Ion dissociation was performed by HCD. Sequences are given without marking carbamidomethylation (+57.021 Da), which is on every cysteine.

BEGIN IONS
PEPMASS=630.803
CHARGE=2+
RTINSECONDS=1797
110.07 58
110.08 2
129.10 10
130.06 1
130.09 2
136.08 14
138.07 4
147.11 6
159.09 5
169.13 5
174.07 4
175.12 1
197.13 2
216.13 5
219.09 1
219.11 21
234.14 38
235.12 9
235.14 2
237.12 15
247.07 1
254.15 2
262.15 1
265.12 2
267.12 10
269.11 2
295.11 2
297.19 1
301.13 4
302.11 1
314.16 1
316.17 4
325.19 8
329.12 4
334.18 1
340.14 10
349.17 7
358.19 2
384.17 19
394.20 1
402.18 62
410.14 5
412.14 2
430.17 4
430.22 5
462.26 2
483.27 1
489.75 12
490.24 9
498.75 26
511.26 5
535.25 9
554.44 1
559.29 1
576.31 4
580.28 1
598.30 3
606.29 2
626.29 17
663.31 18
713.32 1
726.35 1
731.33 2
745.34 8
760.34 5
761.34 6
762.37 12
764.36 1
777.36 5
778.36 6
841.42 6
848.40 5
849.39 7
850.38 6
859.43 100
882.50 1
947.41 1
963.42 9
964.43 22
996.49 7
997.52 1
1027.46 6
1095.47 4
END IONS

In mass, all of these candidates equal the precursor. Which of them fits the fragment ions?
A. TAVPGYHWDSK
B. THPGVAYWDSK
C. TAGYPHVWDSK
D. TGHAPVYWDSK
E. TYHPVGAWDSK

TYHPVGAWDSK, candidate E. b and y ions matched in the spectrum: 7 for A, 7 for B, 7 for C, 7 for D and 17 for E.

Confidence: very strong
Assignments:
| m/z | ion |
|---|---|
| 110.07 | Imm-H |
| 129.10 | y1-H2O |
| 130.09 | y1-NH3 |
| 136.08 | Imm-Y |
| 147.11 | y1 |
| 159.09 | Imm-W |
| 169.13 | PV-CO internal |
| 197.13 | PV internal |
| 216.13 | y2-H2O |
| 234.14 | y2 |
| 235.12 | HP internal |
| 237.12 | a2 |
| 254.15 | PVG internal |
| 265.12 | b2 |
| 301.13 | YH internal |
| 302.11 | WD internal |
| 325.19 | PVGA internal |
| 334.18 | HPV internal |
| 349.17 | y3 |
| 384.17 | b3-H2O |
| 402.18 | b3 |
| 430.17 | GAWD internal |
| 430.22 | y8 2+ |
| 489.75 | y9-H2O 2+ |
| 490.24 | y9-NH3 2+ |
| 498.75 | y9 2+ |
| 511.26 | PVGAW internal |
| 535.25 | y4 |
| 580.28 | y10 2+ |
| 598.30 | b5 |
| 606.29 | y5 |
| 626.29 | PVGAWD internal |
| 663.31 | y6 |
| 726.35 | b7 |
| 745.34 | y7-NH3 |
| 762.37 | y7 |
| 841.42 | y8-H2O |
| 859.43 | y8 |
| 996.49 | y9 |
| 1027.46 | b9 |